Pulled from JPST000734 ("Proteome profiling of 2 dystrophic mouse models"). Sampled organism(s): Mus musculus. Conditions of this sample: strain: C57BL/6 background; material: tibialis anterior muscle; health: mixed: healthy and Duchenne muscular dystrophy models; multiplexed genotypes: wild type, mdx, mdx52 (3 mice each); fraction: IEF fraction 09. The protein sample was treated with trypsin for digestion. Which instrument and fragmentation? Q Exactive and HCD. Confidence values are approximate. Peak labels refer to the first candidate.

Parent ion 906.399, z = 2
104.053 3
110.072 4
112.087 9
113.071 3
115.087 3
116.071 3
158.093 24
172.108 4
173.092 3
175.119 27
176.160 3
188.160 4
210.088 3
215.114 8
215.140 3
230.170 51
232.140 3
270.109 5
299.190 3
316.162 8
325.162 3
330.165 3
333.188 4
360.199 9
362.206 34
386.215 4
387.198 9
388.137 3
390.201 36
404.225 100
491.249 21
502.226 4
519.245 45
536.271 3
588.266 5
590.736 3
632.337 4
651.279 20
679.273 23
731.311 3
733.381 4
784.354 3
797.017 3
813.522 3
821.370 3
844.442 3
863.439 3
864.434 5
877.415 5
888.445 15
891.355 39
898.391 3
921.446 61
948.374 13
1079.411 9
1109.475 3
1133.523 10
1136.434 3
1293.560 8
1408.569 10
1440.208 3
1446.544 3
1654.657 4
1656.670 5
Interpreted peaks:
175.119 → y1 +R
232.140 → y2 +G
333.188 → y3 +T
404.225 → y4 +A
632.337 → y6 +LD
733.381 → y7 +T
921.446 → y9 +GM
1133.523 → y11 +PN[+0.9840]
390.201 → b1 +[+229.1629]-C[+57.0215]
519.245 → b2 +E
679.273 → b3 +C[+57.0215]
891.355 → b5 +PN[+0.9840]
948.374 → b6 +G
1079.411 → b7 +M
1408.569 → b10 +TLD
158.093 → y1-NH3
215.114 → y2-NH3
316.162 → y3-NH3
386.215 → y4-H2O
387.198 → y4-NH3
502.226 → y5-NH3
362.206 → a1
491.249 → a2
651.279 → a3
173.092 → int(AT)
215.140 → int(TL)
270.109 → int(PN[+0.9840]G)
330.165 → int(TLD)
104.053 → imm. M
112.087 → imm. R-NH3
230.170 → tag ion
Candidates, best first: {"[+229.1629]-C[+57.0215]EC[+57.0215]PN[+0.9840]GMTLDATGR": 0.99}
Modified residues: a TMT 6/10/11-plex tag on the N-terminus, carbamidomethylation on C1, carbamidomethylation on C3 and deamidation on N5
Chemical formula: C68[13C]4H119N20[15N]O27S3
Bond coverage: 11 of 13
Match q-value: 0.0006
Organism: Mus musculus
Observed mass: 1810.783 Da